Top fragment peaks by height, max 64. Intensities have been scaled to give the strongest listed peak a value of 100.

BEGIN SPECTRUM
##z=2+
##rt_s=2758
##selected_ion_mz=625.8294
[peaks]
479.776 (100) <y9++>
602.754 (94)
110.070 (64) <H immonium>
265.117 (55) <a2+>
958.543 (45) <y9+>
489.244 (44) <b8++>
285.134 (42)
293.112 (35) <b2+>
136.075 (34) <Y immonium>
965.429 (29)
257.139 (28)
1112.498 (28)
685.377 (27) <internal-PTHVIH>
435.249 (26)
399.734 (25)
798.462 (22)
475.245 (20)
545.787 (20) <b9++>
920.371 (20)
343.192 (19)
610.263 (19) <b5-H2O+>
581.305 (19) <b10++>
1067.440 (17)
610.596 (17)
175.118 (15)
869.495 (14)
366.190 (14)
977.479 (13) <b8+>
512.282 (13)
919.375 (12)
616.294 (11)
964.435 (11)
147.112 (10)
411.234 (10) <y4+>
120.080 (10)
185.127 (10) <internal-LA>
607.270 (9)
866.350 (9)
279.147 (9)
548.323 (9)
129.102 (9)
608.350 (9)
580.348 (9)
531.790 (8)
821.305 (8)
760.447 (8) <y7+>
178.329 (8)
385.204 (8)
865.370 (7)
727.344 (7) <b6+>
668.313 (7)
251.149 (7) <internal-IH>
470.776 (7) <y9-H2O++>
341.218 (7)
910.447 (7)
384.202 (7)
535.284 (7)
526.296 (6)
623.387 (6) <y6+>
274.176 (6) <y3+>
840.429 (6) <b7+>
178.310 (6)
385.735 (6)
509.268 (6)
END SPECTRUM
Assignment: YEPTHVIHLAA [0.99]
Modifications: none; Chemical formula: C58H87N15O16; Calculated monoisotopic mass: 1249.6455 Da; Protein match: GDP-L-fucose synthase (FGENESH: predicted gene_10.264, A0A0K3CQT2); Species: Rhodotorula toruloides

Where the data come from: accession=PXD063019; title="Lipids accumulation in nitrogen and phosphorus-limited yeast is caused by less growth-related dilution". The study's record names Yarrowia lipolytica and Rhodotorula toruloides. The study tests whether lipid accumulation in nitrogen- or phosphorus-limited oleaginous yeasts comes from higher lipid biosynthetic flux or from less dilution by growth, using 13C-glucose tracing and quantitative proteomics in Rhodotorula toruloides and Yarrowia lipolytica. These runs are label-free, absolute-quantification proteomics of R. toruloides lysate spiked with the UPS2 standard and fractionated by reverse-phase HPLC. Sample details: strain: IFO0880; material: cells; method: label-free data-dependent acquisition, Orbitrap Fusion Lumos. Enzyme used for proteolysis: trypsin. MS2 fragmentation method: HCD.